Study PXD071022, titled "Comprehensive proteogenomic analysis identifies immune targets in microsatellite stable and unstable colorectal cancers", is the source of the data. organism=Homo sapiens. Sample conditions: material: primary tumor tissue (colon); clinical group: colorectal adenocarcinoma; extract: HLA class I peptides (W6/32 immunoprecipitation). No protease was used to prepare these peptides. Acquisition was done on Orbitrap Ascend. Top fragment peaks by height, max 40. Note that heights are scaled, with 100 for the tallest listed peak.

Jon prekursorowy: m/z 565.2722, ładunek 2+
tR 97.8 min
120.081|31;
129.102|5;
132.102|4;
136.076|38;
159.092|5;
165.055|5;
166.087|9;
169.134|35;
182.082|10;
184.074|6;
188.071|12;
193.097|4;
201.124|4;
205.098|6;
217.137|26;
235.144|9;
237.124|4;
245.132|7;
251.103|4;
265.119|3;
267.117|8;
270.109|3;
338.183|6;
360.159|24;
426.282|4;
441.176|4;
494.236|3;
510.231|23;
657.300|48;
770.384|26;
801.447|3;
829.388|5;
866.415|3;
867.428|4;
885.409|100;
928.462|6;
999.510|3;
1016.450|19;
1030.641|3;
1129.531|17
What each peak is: y1 = 182.082 | y2 = 338.183 | y4 = 510.231 | y5 = 657.300 | y6 = 770.384 | y7 = 885.409 | y8 = 1016.450 | b2 = 245.132 | b3 = 360.159 | a2 = 217.137 | precursor = 1129.531 | internal FG = 205.098 | imm F = 120.081 | imm Y = 136.076
First choice: LMDIFGDRY
Probability: 99%
Calculated monoisotopic mass: 1128.5274 Da | Precursor mass error: +2.2 ppm | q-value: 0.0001 | Source protein: GTPase IMAP family member 4 (GIMAP4, Q9NUV9) | Residues: 178-186 | Protein's organism: Homo sapiens | Residues the ladder does not order: G6-D7